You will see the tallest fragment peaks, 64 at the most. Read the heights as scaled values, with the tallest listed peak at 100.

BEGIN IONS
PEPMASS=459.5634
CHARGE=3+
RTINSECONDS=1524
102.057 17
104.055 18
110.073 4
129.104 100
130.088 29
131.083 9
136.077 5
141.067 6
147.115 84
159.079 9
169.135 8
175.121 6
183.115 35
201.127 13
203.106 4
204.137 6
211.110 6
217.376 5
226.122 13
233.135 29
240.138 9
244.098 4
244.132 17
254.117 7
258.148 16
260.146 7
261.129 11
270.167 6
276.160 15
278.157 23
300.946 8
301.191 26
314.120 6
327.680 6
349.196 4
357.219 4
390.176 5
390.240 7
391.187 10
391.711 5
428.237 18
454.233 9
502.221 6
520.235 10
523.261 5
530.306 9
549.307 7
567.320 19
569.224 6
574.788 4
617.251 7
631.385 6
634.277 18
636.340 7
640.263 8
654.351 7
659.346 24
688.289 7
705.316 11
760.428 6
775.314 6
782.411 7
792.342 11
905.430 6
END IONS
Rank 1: EVDKISANEDEK
P(correct): 99%
Modified residues: none; Molecular formula: C56H93N15O25; Calculated mass: 1375.6467 Da; Mass error: +15.7 ppm; Explained intensity: 51%; Backbone bonds with an ion: 9 of 11; Source protein: Carbamoyl phosphate synthase large chain (carB, A0A7Z8G4P0); Residues: 983-994; Precursor neutral mass: 1375.668 Da; Order not fixed by the main ion series: E1-V2, D3-K4
Peaks accounted for: y1 147.12; y2 276.16; y3 391.19; y4 520.24; y5 634.28; y6 705.32; y7 792.34; y8 905.43; y10++ 574.79; y1-H2O 129.10; y1-NH3 130.09; y2-H2O 258.15; y4-H2O 502.22; y5-NH3 617.25; y6-NH3 688.29; y7-NH3 775.31; b2-H2O 211.11; b4-H2O 454.23; b5-H2O 567.32; b6-H2O 654.35; b6-H2O++ 327.68; a1 102.06; a2 201.13; int DKI 357.22

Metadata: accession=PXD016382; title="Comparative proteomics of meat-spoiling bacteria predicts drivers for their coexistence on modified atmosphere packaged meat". Digestion protease: trypsin. Instrument and fragmentation method: Q Exactive HF-X, HCD.